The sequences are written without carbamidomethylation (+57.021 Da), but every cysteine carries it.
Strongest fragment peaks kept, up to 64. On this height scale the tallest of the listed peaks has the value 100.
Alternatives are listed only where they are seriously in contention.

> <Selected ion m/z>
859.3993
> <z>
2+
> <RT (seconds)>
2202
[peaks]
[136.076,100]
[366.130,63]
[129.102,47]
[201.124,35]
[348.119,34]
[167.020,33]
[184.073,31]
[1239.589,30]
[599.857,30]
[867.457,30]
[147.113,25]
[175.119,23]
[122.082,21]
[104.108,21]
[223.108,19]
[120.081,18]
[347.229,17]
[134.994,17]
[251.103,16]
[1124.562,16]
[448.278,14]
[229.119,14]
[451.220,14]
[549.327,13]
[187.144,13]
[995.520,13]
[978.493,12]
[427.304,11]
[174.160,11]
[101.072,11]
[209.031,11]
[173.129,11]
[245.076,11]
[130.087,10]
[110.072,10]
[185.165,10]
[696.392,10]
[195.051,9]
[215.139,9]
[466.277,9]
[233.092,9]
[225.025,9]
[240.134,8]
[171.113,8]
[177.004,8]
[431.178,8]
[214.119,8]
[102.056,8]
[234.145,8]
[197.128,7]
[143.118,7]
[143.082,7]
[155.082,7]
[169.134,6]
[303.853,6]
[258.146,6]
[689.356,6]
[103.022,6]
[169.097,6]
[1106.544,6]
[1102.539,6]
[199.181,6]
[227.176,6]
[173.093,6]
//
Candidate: YSDIDEQGNFTTSIK
Reliability: secure
Modifications: none; Elemental formula: C74H112N18O29; Mass error: -0.1 ppm; Intensity explained: 59%; Backbone bonds with an ion: 11 of 14; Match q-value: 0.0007; Neutral mass: 1716.784 Da
Ion assignments: 147.113 (y1); 347.229 (y3); 448.278 (y4); 549.327 (y5); 696.392 (y6); 867.457 (y8); 995.520 (y9); 1124.562 (y10); 1239.589 (y11); 251.103 (b2); 366.130 (b3); 129.102 (y1-18); 130.087 (y1-17); 978.493 (y9-17); 1106.544 (y10-18); 233.092 (b2-18); 348.119 (b3-18); 223.108 (a2); 173.129 (int(SI-28)); 201.124 (int(SI)); 229.119 (int(DI)); 245.076 (int(DE)); 431.178 (int(SDID)); 101.072 (Q immonium); 102.056 (E immonium); 120.081 (F immonium); 136.076 (Y immonium)

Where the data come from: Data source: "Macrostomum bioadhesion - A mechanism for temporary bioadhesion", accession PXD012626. The sample was prepared from Macrostomum lignano. Sample details: strain: DV1. Digest: trypsin. Run on Q Exactive, fragmented with HCD.